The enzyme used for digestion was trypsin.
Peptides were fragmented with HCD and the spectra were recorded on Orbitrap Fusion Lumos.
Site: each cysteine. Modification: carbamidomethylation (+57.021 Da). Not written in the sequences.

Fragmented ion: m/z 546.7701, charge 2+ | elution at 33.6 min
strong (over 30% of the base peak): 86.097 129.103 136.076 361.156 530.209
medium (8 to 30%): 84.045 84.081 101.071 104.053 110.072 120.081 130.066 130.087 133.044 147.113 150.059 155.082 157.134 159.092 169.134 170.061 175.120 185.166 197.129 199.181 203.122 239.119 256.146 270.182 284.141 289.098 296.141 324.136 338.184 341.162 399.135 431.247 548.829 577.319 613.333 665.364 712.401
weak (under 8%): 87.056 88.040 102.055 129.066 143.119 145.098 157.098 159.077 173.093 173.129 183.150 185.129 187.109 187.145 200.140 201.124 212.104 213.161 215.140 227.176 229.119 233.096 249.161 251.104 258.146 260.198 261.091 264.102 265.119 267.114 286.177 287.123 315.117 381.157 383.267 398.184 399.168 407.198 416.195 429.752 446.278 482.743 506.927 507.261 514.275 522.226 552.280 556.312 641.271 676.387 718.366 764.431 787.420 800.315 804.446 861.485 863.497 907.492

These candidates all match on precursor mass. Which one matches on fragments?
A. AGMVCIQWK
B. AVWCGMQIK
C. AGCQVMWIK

C; AGCQVMWIK. Number of matched b and y ions: 3 for A, 2 for B and 9 for C.

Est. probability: 0.99
Annotation: 84.05 [Q-NH3 immonium] | 84.08 [K-NH3 immonium] | 86.10 [L/I immonium] | 101.07 [a2] | 104.05 [M immonium] | 129.07 [b2] | 129.10 [y1-H2O] | 130.09 [y1-NH3] | 133.04 [C(cam) immonium] | 147.11 [y1] | 159.09 [W immonium] | 260.20 [y2] | 289.10 [b3] | 446.28 [y3] | 482.74 [y7^2] | 577.32 [y4] | 676.39 [y5] | 787.42 [y6-NH3] | 804.45 [y6]